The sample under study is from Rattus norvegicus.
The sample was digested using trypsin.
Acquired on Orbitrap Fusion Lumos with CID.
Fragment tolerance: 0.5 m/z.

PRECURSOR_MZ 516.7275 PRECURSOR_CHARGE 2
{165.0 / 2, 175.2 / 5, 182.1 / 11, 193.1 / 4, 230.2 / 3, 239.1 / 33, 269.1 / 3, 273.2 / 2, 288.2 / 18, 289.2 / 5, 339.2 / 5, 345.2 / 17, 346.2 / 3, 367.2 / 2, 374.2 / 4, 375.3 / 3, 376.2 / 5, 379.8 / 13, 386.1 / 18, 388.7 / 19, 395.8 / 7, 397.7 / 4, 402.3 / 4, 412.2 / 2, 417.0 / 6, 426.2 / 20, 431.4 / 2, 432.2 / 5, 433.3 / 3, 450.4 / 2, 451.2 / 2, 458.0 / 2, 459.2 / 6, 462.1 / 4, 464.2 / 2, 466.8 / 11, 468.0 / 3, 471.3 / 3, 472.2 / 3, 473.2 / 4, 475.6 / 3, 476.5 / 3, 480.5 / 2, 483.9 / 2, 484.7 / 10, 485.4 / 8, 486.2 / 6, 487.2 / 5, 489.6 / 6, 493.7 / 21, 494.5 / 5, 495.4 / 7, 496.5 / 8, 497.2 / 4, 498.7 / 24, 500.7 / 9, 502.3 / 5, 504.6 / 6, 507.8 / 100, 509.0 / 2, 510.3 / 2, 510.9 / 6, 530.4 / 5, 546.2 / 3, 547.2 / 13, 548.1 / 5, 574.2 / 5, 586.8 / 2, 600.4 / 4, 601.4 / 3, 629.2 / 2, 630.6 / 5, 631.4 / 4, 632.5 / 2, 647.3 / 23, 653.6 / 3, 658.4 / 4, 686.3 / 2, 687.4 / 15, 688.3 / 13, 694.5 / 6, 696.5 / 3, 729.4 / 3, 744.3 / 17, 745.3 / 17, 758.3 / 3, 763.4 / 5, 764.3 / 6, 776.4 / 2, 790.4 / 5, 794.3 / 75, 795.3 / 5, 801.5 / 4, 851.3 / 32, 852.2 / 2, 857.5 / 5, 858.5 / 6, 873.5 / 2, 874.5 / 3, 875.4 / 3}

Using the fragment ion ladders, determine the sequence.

Neutral precursor mass: 1031.440 Da, from m/z 516.7275 at charge 2+.

y series, read from the C-terminus, beginning at water plus a proton (19.018):
y1 182.1: +163.1 = Y
y2 239.1: +57.0 = G
y3 386.1: +147.0 = perhaps F, or M(+15.99)
y5 574.2: +188.1 = a gap that may be G + M, or S + T (this step gives no order)
Delta mass, final y ion to intact peptide (MH+): 458.2 = a gap that may be D + N, or Q + T, after taking off the terminal +229.16 (this step gives no order)

b ladder, read from the N-terminal end, beginning with a proton (1.007):
b1 345.2: +344.2 = D with the terminal +229.16
b2 459.2: +114.0 = N
b3 546.2: +87.0 = S
b4 647.3: +101.1 = T
b5 794.3: +147.0 = perhaps F, or M(+15.99)
b6 851.3: +57.0 = G
The whole peptide (MH+ - H2O) lies 163.1 above the last b ion, matching Y

Partial sequence: [+229.1629]-DNST[147.0 Da]GY.

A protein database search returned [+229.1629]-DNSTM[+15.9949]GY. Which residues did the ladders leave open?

147.0 = M[+15.9949] (calculated 147.035)
Whole peptide: calculated 1031.443 Da, measured 1031.440.

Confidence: confident
Annotated peaks: 507.8 (p-H2O(2+)), 794.3 (b5), 239.1 (y2), 851.3 (b6), 647.3 (b4), 386.1 (y3), 345.2 (b1), 182.1 (y1), 459.2 (b2), 795.3 (b5+i), 574.2 (y5), 546.2 (b3), 852.2 (b6+i), 776.4 (b5-H2O)